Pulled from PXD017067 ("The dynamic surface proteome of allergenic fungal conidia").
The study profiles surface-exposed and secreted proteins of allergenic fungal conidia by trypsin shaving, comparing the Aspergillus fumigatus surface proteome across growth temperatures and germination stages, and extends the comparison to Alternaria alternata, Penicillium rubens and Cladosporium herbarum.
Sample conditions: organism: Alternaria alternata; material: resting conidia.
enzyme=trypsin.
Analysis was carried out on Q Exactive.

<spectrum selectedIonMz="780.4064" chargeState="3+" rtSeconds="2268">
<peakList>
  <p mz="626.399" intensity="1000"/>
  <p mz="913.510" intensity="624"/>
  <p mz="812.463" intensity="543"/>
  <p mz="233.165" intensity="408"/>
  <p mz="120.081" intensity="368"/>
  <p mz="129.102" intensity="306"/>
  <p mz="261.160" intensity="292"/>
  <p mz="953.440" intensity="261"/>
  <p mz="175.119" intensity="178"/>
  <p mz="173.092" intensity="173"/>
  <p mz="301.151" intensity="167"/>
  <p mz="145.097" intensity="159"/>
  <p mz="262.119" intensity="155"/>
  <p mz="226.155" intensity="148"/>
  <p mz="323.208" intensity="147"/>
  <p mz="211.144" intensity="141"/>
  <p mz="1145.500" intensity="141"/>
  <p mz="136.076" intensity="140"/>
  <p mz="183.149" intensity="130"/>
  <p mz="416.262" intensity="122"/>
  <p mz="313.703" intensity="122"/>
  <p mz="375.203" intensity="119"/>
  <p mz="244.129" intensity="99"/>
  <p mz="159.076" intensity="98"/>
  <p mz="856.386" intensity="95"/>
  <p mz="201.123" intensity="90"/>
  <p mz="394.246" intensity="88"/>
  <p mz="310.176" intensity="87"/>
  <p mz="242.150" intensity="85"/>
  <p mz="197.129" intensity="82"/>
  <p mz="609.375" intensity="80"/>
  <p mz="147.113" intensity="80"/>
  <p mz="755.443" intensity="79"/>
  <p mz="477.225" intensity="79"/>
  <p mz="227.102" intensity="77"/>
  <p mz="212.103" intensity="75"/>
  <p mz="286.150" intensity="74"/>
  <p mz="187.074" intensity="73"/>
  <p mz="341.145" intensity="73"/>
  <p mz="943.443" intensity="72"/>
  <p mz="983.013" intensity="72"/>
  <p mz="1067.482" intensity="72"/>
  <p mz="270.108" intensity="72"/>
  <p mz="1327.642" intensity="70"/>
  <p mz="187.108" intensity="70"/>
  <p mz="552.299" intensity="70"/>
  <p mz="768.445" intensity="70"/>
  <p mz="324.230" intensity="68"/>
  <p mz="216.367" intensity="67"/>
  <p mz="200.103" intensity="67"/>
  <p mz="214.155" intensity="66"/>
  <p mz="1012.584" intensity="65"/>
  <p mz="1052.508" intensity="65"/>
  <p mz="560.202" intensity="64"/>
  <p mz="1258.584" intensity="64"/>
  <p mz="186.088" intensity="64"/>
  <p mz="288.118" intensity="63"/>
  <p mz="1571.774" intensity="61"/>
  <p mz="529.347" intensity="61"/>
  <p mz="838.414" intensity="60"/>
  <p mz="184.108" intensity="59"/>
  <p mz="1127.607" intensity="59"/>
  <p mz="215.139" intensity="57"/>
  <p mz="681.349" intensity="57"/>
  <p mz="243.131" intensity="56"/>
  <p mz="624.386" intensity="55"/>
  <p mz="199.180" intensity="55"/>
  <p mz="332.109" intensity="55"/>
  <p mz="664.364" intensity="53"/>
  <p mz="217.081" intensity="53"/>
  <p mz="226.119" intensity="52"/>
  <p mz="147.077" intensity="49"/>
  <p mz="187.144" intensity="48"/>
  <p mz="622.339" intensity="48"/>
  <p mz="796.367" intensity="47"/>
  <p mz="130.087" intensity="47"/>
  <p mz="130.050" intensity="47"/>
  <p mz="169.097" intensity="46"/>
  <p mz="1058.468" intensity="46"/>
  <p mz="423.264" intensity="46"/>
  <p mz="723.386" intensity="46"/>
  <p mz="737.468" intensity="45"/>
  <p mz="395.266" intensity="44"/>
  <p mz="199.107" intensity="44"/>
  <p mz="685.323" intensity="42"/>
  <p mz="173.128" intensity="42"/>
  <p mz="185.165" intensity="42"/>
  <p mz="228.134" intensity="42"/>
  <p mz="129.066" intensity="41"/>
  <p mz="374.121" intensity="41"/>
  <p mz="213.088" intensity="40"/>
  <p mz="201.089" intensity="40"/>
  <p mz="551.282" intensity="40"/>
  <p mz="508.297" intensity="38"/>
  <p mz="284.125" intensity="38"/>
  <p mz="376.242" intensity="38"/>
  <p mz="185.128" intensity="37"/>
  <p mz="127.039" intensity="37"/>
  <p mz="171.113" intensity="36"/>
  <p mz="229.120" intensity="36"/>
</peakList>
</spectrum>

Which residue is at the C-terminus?
Arginine (R)

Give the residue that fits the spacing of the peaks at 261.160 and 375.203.
The peaks are 114.043 apart, matching asparagine (N) with residue mass 114.043.

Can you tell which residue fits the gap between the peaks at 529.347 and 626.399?
The residue mass of proline (P) is 97.053, which matches the gap of 97.052.

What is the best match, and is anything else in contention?
IFNPPKAPMTDDVTGEPLIQR
Match probability: 0.99
Competing matches: none close

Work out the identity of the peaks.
{"626.399": "y5", "913.510": "y8", "812.463": "y7", "233.165": "a2", "120.081": "Imm-F", "261.160": "b2", "175.119": "y1", "262.119": "internal FN", "226.155": "internal PK", "323.208": "internal PPK", "211.144": "internal PL", "183.149": "internal PL-CO", "416.262": "y3", "313.703": "y5++", "375.203": "b3", "159.076": "internal TG", "201.123": "internal VT", "394.246": "internal PPKA", "242.150": "internal IQ", "609.375": "y5-NH3", "755.443": "y6", "227.102": "internal EP", "212.103": "internal NP", "286.150": "y2-NH3", "983.013": "y18++", "270.108": "internal TGE-H2O", "1327.642": "b12", "768.445": "b7", "324.230": "internal PLI", "214.155": "internal IQ-CO", "1012.584": "y9", "560.202": "internal PMTDD", "288.118": "internal TGE", "1571.774": "y14", "529.347": "y4", "184.108": "internal NP-CO", "1127.607": "y10", "332.109": "internal TDD", "217.081": "internal TD", "622.339": "internal PPKAPM", "169.097": "internal AP", "199.107": "internal EP-CO", "173.128": "internal VT-CO", "284.125": "internal GEP"}